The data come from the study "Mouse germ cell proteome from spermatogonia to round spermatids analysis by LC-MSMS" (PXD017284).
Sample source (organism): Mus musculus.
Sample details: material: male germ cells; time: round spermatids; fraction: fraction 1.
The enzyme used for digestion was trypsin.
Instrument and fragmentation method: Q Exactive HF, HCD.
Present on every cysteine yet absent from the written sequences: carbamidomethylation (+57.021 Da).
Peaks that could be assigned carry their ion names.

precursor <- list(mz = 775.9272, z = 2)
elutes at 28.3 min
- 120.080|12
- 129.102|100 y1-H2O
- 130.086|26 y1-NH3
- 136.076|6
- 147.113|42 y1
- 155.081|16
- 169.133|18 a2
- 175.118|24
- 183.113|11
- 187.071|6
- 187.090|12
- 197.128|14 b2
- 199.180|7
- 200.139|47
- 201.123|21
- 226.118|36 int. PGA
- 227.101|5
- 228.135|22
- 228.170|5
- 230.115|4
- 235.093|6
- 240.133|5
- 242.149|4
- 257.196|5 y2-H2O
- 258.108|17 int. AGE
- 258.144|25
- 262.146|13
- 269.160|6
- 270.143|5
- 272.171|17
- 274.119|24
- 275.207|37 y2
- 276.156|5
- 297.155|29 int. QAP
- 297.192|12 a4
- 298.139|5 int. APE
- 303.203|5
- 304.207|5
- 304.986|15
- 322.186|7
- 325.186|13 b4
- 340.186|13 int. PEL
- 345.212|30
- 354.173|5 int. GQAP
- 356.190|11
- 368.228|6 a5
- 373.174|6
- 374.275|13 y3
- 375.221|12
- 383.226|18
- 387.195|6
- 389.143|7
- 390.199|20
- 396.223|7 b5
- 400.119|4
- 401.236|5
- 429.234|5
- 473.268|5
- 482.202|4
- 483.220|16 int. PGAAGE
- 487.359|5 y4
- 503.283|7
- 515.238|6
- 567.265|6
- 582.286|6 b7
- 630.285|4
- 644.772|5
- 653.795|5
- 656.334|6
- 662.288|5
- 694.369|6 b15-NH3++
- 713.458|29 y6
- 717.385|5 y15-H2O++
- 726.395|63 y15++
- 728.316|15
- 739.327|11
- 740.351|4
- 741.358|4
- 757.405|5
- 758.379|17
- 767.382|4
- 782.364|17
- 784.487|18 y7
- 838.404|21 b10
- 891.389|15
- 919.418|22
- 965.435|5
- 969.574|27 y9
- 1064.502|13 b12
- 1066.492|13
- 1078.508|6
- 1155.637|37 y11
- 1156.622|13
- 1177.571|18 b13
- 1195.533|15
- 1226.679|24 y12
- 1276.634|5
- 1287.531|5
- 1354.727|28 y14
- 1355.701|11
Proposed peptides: {"VPGAAGEGQAPELVKK": 0.99}
Matched intensity: 50%; Cleavages seen: 11 of 15; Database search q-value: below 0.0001; From protein: Glycerol-3-phosphate acyltransferase 2, mitochondrial (Gpat2, Q14DK4); Residues: 128-143; Organism: Mus musculus; Observed mass: 1549.840 Da; Order not shown by the fragments: G3-A4, G6-E7, G8-Q9, P11-E12
Likely also present: NLQEFHSQYQEK [z=2] - b2 228.135, y2 276.156, b3 356.190, y6 782.364, y8 1066.492, y9 1195.533